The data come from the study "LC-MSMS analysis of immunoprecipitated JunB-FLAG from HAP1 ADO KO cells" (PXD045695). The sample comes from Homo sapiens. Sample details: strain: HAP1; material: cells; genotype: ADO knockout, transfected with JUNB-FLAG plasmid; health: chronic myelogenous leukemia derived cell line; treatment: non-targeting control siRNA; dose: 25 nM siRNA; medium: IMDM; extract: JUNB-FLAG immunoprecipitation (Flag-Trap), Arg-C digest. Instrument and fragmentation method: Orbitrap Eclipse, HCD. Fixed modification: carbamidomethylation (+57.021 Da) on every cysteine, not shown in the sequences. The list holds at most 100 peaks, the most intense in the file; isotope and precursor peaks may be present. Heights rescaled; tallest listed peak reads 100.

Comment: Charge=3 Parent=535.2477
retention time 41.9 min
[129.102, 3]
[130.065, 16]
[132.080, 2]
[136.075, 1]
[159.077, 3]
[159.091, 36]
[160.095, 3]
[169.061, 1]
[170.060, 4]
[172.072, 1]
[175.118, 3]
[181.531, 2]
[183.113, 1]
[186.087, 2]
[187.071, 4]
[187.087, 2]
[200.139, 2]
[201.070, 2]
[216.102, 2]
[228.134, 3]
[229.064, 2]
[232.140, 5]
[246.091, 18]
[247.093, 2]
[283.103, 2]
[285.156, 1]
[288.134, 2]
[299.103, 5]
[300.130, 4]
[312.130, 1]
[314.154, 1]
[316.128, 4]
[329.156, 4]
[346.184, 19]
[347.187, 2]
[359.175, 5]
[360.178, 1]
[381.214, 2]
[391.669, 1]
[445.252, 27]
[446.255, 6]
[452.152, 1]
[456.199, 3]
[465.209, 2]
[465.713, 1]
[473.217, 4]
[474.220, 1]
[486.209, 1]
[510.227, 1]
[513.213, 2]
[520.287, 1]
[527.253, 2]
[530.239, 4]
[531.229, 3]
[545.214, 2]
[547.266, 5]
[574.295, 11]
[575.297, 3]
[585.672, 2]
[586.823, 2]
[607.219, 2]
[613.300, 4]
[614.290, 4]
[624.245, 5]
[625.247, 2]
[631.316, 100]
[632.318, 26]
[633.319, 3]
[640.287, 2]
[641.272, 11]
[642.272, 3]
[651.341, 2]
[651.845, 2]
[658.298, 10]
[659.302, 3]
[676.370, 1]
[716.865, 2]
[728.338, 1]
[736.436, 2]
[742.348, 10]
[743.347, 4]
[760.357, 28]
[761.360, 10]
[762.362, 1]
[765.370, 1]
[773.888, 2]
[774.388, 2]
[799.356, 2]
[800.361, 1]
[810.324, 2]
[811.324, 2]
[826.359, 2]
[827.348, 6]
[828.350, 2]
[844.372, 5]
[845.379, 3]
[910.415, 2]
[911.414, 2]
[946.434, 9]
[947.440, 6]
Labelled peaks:
ion	m/z
y1 +R	175.118
y2 +G	232.140
y3 +N	346.184
y4 +V	445.252
y5 +E	574.295
y6 +G	631.316
y7 +E	760.357
y8 +W	946.434
b2 +MN	246.091
b3 +I	359.175
b4 +N	473.217
b5 +G	530.239
b6 +Q	658.298
b7 +W	844.372
y3-NH3	329.156
y6-H2O	613.300
y6-NH3	614.290
y7-H2O	742.348
y8-NH3++	465.209
y13-NH3++	728.338
b2-NH3	229.064
b5-NH3	513.213
b6-H2O	640.287
b6-NH3	641.272
b7-H2O	826.359
b7-NH3	827.348
int EG-CO	159.077
int EG-H2O	169.061
int NG	172.072
int GQ	186.087
int EG	187.071
int NI-CO	200.139
int NI	228.134
int ING	285.156
int WE-CO	288.134
int NGQ	300.130
int WE	316.128
int NGQW	486.209
Imm-W	159.091
Imm-W M+1	160.095
b2 M+1	247.093
y3 M+1	347.187
b3 M+1	360.178
y4 M+1	446.255
y8-NH3++ M+1	465.713
b4 M+1	474.220
y5 M+1	575.297
y6 M+1	632.318
y6 M+2	633.319
b6-NH3 M+1	642.272
b6 M+1	659.302
y7-H2O M+1	743.347
y7 M+1	761.360
y7 M+2	762.362
b7-NH3 M+1	828.350
b7 M+1	845.379
y8 M+1	947.440
Leading candidate: MNINGQWEGEVNGR
Conf.: 99%
Modifications: none; Molecular formula: C66H102N22O23S; Bonds covered: 12 of 13; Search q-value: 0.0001; Protein match: Crk-like protein (CRKL, P46109); Location: 269-282